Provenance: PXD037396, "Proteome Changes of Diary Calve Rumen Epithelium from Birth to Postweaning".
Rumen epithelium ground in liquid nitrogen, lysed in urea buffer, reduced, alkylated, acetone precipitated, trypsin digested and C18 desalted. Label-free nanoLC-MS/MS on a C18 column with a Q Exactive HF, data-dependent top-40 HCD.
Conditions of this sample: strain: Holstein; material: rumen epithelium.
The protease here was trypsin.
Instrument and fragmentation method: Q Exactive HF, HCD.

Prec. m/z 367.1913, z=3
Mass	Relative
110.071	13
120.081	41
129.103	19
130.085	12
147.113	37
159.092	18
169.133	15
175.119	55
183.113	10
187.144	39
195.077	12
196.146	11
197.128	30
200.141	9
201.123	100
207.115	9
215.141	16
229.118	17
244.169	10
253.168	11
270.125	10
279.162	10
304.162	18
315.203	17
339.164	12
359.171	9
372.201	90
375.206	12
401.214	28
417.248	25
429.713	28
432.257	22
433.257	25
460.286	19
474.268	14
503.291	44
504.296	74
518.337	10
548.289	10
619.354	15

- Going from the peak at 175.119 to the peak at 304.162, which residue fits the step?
  The two peaks differ by 129.043; this matches glutamate (E), residue mass 129.043.

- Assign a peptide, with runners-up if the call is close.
  * QLDWRPER	99%

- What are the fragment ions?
  y1 = 175.119, y2 = 304.162, y3 = 401.214, y4++ = 279.162, y5++ = 372.201, y6++ = 429.713, b3-H2O = 339.164, imm(W) = 159.092

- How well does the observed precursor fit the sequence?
  Against the calculated m/z of 367.1930, the error is -4.5 ppm.

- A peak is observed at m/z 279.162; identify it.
  m/z 279.162 is due to y4++, that is, the last 4 residues (RPER), charge 2+.

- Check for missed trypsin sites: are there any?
  It has none.